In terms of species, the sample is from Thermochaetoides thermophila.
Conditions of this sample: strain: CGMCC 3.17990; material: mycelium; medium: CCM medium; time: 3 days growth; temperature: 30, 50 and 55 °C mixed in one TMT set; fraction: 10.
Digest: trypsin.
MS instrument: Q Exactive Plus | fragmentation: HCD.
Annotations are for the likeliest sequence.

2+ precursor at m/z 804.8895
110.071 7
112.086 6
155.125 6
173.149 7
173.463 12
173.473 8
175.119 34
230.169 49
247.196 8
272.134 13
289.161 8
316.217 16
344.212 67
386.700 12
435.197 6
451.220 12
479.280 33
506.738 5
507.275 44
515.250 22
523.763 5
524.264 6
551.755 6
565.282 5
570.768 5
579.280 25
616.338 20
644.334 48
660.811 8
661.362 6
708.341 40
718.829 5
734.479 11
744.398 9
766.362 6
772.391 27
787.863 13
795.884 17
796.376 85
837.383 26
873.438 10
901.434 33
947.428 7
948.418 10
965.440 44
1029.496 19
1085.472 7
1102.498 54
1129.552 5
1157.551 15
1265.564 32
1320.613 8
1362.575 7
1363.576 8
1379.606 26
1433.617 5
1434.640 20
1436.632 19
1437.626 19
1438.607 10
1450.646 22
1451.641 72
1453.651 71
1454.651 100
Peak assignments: y1 +R 175.119; y2 +N 289.161; y5 +QQY 708.341; y6 +E 837.383; y7 +Q 965.440; y8 +H 1102.498; y8 2+ 551.755; y9 +Y 1265.564; b1 +[TMT6plex]-N 344.212; b2 +Y 507.275; b3 +H 644.334; b4 +Q 772.391; b5 +E 901.434; b5 2+ 451.220; b6 +Q 1029.496; b6 2+ 515.250; b7 +Q 1157.551; b7 2+ 579.280; b8 +Y 1320.613; b8 2+ 660.811; y2-NH3 272.134; y3-NH3 435.197; y7-H2O 947.428; y7-NH3 948.418; y8-NH3 1085.472; b6-NH3 2+ 506.738; b7-NH3 2+ 570.768; a1 316.217; a2 479.280; a3 616.338; a4 744.398; a5 873.438; a7 1129.552; precursor-H2O 2+ 795.884; precursor-NH3 2+ 796.376; Imm-H 110.071; Imm-R-NH3 112.086; tag ion 230.169
Best candidate: [TMT6plex]-NYHQEQQYNR
P(correct): 99%
Calculated mass: 1607.7644 Da; Precursor mass error: +0.1 ppm; Bonds covered: 9 of 9; Protein match: Uncharacterized protein (CTHT_0006400, G0RYE4); Location: 153-162; Measured neutral mass: 1607.764 Da